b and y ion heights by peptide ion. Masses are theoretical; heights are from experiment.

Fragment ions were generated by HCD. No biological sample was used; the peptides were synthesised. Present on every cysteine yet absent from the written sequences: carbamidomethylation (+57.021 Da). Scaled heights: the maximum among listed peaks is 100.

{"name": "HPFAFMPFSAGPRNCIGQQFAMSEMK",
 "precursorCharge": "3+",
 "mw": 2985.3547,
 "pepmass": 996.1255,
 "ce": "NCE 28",
 "mz": [147.1128,235.1190,278.1533,453.2245,494.2279,567.2655,600.2929,625.2684,696.3055,722.3531,731.3334,843.3739,915.9320,927.4264,944.4427,971.4325,975.4545,1072.5013,1128.5216,1156.5126,1194.0417,1267.5760,1303.0946,1376.6288,1425.1552],
 "RelativeIntensity": [15,100,26,4,20,4,5,12,16,9,5,10,6,10,7,6,10,7,54,13,15,11,33,36,20],
 "annotation": ["y1","b2","y2","b4","y4","b10 2+","b5","y5","y6","b13 2+","b6","y7","b16 2+","y16 2+","b17 2+","y8","b8","b19 2+","y20 2+","y10","y21 2+","y22 2+","y23 2+","y24 2+","y25 2+"]}

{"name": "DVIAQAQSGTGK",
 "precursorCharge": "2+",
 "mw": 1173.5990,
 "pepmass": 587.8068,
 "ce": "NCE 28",
 "mz": [147.1128,204.1343,215.1026,305.1819,328.1867,362.2034,388.6985,399.2238,424.2170,449.2354,480.7591,527.2824,577.2940,598.3195,648.3311,776.3897,847.4268,960.5109],
 "RelativeIntensity": [3,5,51,3,33,5,7,12,3,14,14,3,13,2,46,44,100,33],
 "annotation": ["y1","y2","b2","y3","b3","y4","y8 2+","b4","y9 2+","y5","y10 2+","b5","y6","b6","y7","y8","y9","y10"]}

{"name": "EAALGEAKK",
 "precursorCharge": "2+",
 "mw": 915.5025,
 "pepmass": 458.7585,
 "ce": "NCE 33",
 "mz": [147.1128,201.0870,272.1241,275.2078,323.2001,346.2449,532.3090,645.3930,716.4301],
 "RelativeIntensity": [52,23,15,23,10,13,100,41,40],
 "annotation": ["y1","b2","b3","y2","y6 2+","y3","y5","y6","y7"]}

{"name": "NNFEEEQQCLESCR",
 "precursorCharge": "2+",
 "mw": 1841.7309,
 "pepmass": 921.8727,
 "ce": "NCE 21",
 "mz": [175.1190,229.0931,335.1496,376.1616,422.1816,505.2041,551.2242,634.2467,664.3083,734.2956,763.2893,807.8298,824.3389,864.8513,891.3479,952.3975,1019.4065,1080.4561,1179.4371,1209.4987,1292.5212,1338.5413,1421.5638,1467.5839,1508.5958,1614.6523,1668.6265],
 "RelativeIntensity": [12,42,24,39,100,32,61,21,34,5,18,60,67,10,18,66,25,51,8,51,15,53,27,45,10,17,8],
 "annotation": ["y1","b2","y2","b3","y3","b4","y4","b5","y5","y11 2+","b6","y12 2+","y6","y13 2+","b7","y7","b8","y8","b9","y9","b10","y10","b11","y11","b12","y12","b13"]}

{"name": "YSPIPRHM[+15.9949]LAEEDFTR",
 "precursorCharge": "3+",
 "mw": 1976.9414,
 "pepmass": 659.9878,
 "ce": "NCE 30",
 "mz": [175.1190,251.1026,348.1554,423.2350,461.2395,538.2620,558.2922,591.8080,632.7850,667.3046,710.8355,759.3619,796.3472,815.9039,864.4303,867.3843,907.9464,980.4683],
 "RelativeIntensity": [3,14,1,8,1,4,1,1,2,4,2,100,6,9,71,5,12,3],
 "annotation": ["y1","b2","b3","y3","b4","y4","b5","b10 2+","y10 2+","y5","y11 2+","y12 2+","y6","y13 2+","y14 2+","y7","y15 2+","y8"]}

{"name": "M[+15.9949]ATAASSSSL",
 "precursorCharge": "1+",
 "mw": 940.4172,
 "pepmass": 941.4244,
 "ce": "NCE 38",
 "mz": [132.1019,219.0798,219.1339,306.1660,320.1275,391.1646,462.2017],
 "RelativeIntensity": [2,100,9,3,31,23,7],
 "annotation": ["y1","b2","y2","y3","b3","b4","b5"]}

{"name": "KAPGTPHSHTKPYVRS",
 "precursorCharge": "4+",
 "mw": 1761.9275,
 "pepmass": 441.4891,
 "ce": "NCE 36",
 "mz": [106.0499,200.1394,228.1343,262.1510,311.1714,345.1901,354.2136,358.8612,361.2194,375.2189,381.5403,404.5475,425.7427,436.8984,455.2613,470.5810,489.5881,494.2722,501.2685,507.7594,521.9391,524.2827,537.7881,545.6181,606.3176,621.3355,654.8440,705.3679,733.8786,749.4304,782.4050,850.4781,987.5370,1074.5691],
 "RelativeIntensity": [12,11,3,4,52,3,2,2,11,3,3,2,3,7,3,1,4,8,3,3,51,22,14,6,13,100,41,5,22,6,3,7,3,4],
 "annotation": ["y1","b2","b5 2+","y2","y5 2+","b7 2+","b4","y9 3+","y3","y6 2+","b11 3+","y10 3+","y7 2+","y11 3+","b5","y12 3+","y13 3+","y8 2+","b14 3+","b10 2+","y14 3+","y4","y9 2+","y15 3+","y10 2+","y5","y11 2+","y12 2+","y13 2+","y6","y14 2+","y7","y8","y9"]}

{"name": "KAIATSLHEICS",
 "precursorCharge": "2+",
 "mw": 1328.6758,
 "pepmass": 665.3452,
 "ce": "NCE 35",
 "mz": [106.0499,200.1394,266.0805,313.2234,379.1646,384.2605,411.7452,476.2665,485.3082,508.2072,532.8086,572.3402,612.8239,645.2661,685.4243,758.3502,822.4832,845.3822,946.4299,951.5258,1017.4670,1064.6099,1130.5510,1201.5881],
 "RelativeIntensity": [3,24,80,21,7,14,71,100,5,1,13,5,5,26,34,4,16,5,9,21,13,10,9,7],
 "annotation": ["y1","b2","y2","b3","y3","b4","b8 2+","b9 2+","b5","y4","b10 2+","b6","b11 2+","y5","b7","y6","b8","y7","y8","b9","y9","b10","y10","y11"]}

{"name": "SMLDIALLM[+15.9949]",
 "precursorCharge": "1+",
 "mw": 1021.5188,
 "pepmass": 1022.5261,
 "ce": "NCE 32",
 "mz": [166.0532,219.0798,279.1373,332.1638,392.2214,447.1908,463.2585,560.2748,576.3425,631.3120,744.3961,857.4801],
 "RelativeIntensity": [66,44,82,20,24,100,20,39,2,92,29,3],
 "annotation": ["y1","b2","y2","b3","y3","b4","y4","b5","y5","b6","b7","b8"]}

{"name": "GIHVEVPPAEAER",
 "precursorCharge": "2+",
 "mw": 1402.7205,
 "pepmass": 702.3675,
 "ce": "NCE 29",
 "mz": [175.1190,308.1717,407.2401,536.2827,617.3148,635.3511,769.3839,868.4523,997.4949,1096.5634],
 "RelativeIntensity": [25,56,19,29,25,27,100,23,58,44],
 "annotation": ["y1","b3","b4","b5","y11 2+","b6","y7","y8","y9","y10"]}

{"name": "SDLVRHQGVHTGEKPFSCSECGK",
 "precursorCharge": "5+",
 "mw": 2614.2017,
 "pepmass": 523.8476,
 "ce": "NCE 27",
 "mz": [147.1128,203.0663,204.1343,316.1503,354.6930,364.1649,370.6387,377.2002,447.2330,493.2075,496.2149,496.7672,536.2153,541.9012,565.2967,580.2396,593.9312,664.7841,682.3036,693.2949,740.2702,743.8187,751.3553,827.3022,1071.4233],
 "RelativeIntensity": [21,100,22,21,14,42,14,14,17,30,37,24,30,26,85,74,21,24,21,51,36,51,26,28,14],
 "annotation": ["y1","b2","y2","b3","b6 2+","y3","y6 2+","b10 3+","b8 2+","y4","y13 3+","b9 2+","y9 2+","y14 3+","b10 2+","y5","y16 3+","y11 2+","y18 3+","y12 2+","y6","y13 2+","b20 3+","y7","y9"]}

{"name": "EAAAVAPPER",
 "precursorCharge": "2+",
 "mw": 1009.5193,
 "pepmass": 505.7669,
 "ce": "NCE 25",
 "mz": [175.1190,201.0870,272.1241,285.1557,304.1616,334.6899,343.1612,370.2085,401.2143,405.7271,441.2456,442.2296,498.2671,513.2667,569.3042,610.3195,668.3726,739.4097,810.4468,836.4149,881.4839],
 "RelativeIntensity": [2,16,23,3,1,4,29,2,3,2,1,20,100,11,100,1,37,16,10,1,1],
 "annotation": ["y1","b2","b3","y5 2+","y2","y6 2+","b4","y7 2+","y3","y8 2+","y9 2+","b5","y4","b6","y5","b7","y6","y7","y8","b9","y9"]}